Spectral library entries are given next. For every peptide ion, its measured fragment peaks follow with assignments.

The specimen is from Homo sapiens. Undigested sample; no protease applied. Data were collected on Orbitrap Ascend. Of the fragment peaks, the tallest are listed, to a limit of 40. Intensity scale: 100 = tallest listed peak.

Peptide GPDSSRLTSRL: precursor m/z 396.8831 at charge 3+
119.049 1
120.080 1
127.087 7 a2
129.102 2
132.102 1 y1
136.076 15
155.081 1 b2
183.150 2
192.102 16
202.087 2
215.139 1 LT internal
229.155 5
230.081 1
233.150 11
238.127 15
266.123 9
351.203 6
379.206 3
473.240 24
476.284 3 y4
495.215 1
509.770 2
529.229 11
589.366 2 y5
793.423 2
806.448 13
832.501 3 y7
901.523 2 y8-H2O
903.466 4
919.532 34 y8
921.476 35
931.454 1
999.517 1
1016.549 8 y9-H2O
1018.527 6
1034.559 100 y9
1044.544 4
1073.588 2
1113.599 3 y10-H2O
1131.614 27 y10
Confidence: 99%

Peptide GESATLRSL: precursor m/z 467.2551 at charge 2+
120.081 9
124.039 8
129.103 14
131.082 9
132.102 22 y1
135.034 6
136.076 13
141.066 16
157.134 19
159.077 26 a2
166.054 12
173.129 10
185.092 7
187.072 11 b2
201.124 9 y2-H2O
215.139 9 TL internal
219.134 24 y2
256.093 8 b3-H2O
274.104 7 b3
280.167 6
367.199 6
375.236 11 y3
393.217 12
458.248 9 precursor-H2O(2+)
488.320 14 y4
505.300 10
509.819 9
587.269 12
589.367 67 y5
603.859 14
617.855 7
634.340 8
660.403 18 y6
668.411 6
688.374 7
729.428 27 y7-H2O
747.436 100 y7
767.481 9
801.396 8
933.557 13
Confidence: 99%

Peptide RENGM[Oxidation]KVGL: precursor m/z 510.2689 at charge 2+
129.102 6
132.102 2 y1
136.076 1
141.103 1
185.092 1
189.124 2 y2
237.090 1
243.134 2
274.140 2
421.727 1
430.726 1
457.216 1 b4
501.268 2 precursor-H2O(2+)
540.251 1 b5-CH4SO
604.251 4 b5
621.278 2
660.281 1
668.351 8 b6-CH4SO
677.305 1
687.263 2
728.316 2
732.347 7 b6
749.406 4
758.386 3
767.416 7 b7-CH4SO
782.451 3
786.330 2
803.421 7 a7
813.404 5 b7-H2O
831.414 14 b7
834.417 4
850.327 2
883.380 3
887.334 2
888.436 5 b8
899.405 3
906.446 4
947.378 5
955.533 42
1019.531 100 precursor
Confidence: 99%

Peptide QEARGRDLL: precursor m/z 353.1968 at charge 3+
110.071 3
120.081 5
129.102 4
132.102 5 y1
136.076 3
212.103 2
241.082 2 b2-NH3
241.805 3
243.133 3
253.093 3
255.178 2
260.125 2
334.167 2
335.111 2
335.148 3
341.175 4 b6-NH3(2+)
344.198 4
373.172 2
398.197 2 b7-H2O(2+)
441.233 3
556.295 10
573.337 3 y5
706.372 4
724.385 23
729.437 3 y6
769.479 3
778.359 19
779.346 7
795.384 13 b7-H2O
796.369 100 b7-NH3
800.474 17 y7
813.394 13 b7
814.383 7
898.519 5
909.448 8 b8-NH3
926.481 21 b8
927.463 10
929.519 9 y8
1039.564 30
1040.548 22
Confidence: 99%